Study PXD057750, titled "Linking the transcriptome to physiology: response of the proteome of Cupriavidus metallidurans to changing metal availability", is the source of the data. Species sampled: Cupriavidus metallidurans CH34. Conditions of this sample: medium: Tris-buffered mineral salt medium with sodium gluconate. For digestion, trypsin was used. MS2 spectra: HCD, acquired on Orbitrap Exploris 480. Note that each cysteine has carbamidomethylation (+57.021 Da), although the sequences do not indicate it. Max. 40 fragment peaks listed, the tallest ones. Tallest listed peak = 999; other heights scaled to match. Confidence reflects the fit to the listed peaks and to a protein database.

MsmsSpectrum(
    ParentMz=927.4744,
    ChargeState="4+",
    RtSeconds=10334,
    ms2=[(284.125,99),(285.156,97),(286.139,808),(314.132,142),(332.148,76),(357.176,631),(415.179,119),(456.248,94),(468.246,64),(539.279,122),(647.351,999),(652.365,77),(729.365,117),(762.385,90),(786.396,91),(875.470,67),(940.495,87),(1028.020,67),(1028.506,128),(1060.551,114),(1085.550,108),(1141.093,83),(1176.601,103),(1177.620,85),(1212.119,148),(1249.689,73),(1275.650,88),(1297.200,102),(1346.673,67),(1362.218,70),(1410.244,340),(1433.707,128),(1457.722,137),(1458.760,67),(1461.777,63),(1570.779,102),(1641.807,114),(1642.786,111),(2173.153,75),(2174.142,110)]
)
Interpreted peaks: 647.351 -> y5, 286.139 -> b3, 357.176 -> b4, 1410.244 -> y26^2, 1212.119 -> y22^2, 1433.707 -> y13, 539.279 -> b6-H2O, 1060.551 -> y9, 1641.807 -> y15, 1176.601 -> y21^2, 1570.779 -> y14, 1297.200 -> y24^2, 284.125 -> internal-PEG, 456.248 -> b5, 762.385 -> y6, 1275.650 -> y11, 940.495 -> y26^3, 1141.093 -> y20^2, 332.148 -> internal-TET, 1346.673 -> y12, 1028.020 -> y18^2, 875.470 -> y7, 468.246 -> internal-PEGLA
Candidates, best first: {"DAVAVTETTPEGLAALIYHIAHSASQGQLDPEFVR": 0.99}
Elemental formula: C164H256N44O54
Precursor error: +1.3 ppm
From protein: DUF1844 domain-containing protein (Rmet_4833, Q1LDT1)
Protein's organism: Cupriavidus metallidurans
Neutral mass: 3705.868 Da